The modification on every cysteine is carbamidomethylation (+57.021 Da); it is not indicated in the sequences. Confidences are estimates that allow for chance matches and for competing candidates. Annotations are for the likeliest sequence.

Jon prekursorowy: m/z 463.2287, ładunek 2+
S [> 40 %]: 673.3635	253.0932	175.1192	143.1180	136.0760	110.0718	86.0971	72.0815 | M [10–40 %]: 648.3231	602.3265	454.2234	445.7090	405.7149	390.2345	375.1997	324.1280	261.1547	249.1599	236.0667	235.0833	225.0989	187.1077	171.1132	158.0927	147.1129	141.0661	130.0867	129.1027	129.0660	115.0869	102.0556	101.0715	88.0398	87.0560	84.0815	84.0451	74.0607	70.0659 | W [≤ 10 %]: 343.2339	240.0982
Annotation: 175.1192 y(1) +R | 375.1997 y(3) +AE | 602.3265 y(5) +NL | 673.3635 y(6) +A | 405.7149 y(7) 2+ +H | 253.0932 b(2) +DH | 324.1280 b(3) +A | 158.0927 y(1)-NH3 | 235.0833 b(2)-H2O | 88.0398 a(1) | 225.0989 a(2) | 454.2234 p-H2O 2+ | 84.0451 imm(E-H2O) | 86.0971 imm(L/I) | 87.0560 imm(N) | 102.0556 imm(E) | 110.0718 imm(H)
Candidate peptides:
1. DHANLAER (0.99)
Modifications: none
Calculated mass: 924.4413 Da
Precursor error: +1.6 ppm
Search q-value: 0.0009
Protein's organism: Caenorhabditis elegans
Measured neutral mass: 924.443 Da

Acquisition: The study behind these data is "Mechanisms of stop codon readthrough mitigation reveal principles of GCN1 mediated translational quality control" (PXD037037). Species in the dataset: Caenorhabditis elegans and Homo sapiens. The proteins underwent trypsin digestion. Run on Q Exactive HF, fragmented with HCD.